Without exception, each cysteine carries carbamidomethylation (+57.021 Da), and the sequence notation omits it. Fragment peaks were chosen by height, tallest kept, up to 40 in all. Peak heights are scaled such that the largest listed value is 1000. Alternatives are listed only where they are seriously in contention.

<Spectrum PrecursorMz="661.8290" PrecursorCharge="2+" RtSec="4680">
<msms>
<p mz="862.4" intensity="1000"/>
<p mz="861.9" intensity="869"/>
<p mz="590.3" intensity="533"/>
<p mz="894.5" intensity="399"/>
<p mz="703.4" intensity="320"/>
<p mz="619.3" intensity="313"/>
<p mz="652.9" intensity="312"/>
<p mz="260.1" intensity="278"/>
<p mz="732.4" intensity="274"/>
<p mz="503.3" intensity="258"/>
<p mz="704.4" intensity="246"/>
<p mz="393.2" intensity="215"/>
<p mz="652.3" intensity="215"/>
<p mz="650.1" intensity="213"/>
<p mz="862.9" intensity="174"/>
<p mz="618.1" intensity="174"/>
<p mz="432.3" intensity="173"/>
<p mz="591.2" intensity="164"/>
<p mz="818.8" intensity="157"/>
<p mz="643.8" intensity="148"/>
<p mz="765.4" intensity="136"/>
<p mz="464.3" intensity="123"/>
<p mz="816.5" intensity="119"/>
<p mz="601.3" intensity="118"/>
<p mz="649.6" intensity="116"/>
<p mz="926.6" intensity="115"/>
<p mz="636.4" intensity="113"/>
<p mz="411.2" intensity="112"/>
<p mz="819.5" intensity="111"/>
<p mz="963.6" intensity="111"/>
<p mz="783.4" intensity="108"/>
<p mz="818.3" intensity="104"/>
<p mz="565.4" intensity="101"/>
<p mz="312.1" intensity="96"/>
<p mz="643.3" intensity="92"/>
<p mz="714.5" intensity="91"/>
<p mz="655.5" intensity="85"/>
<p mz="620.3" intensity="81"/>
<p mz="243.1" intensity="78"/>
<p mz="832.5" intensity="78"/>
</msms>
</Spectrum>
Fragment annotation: 312.1 (b3-H2O); 393.2 (y3); 411.2 (b4-H2O); 464.3 (y4); 565.4 (y5); 619.3 (y6-NH3); 620.3 (y6-NH3+i); 636.4 (y6); 652.9 (precursor-H2O(2+)); 765.4 (y7); 894.5 (y8)
Proposed sequence: EVTVEEATAFAR
Est. probability: 99%
Modified residues: none
Monoisotopic mass: 1321.6514 Da
Precursor error: -6.0 ppm
Share of listed intensity explained: 24%
Backbone bonds with an ion: 6 of 11
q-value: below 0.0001
Protein: Uncharacterized protein (AB1Y20_018665, A0AB34JQK9)
Taxon: Prymnesium parvum
Residues the ladder does not order: E1-V4, F10-R12

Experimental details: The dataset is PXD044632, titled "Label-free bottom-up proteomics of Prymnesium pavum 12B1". Sample species: Prymnesium parvum. Lyophilized cells lysed in urea/SDS buffer, sonicated, reduced (DTT), alkylated (IAA), trypsin digested; nanoLC C18 (150 mm) 183-min gradient, Orbitrap Fusion positive mode, data-dependent HCD with ion-trap MS2. The proteins were cleaved with trypsin. For these measurements the instrument was Orbitrap Fusion and fragmentation was done by CID. Low-resolution MS/MS; allow 0.5 m/z on fragment masses.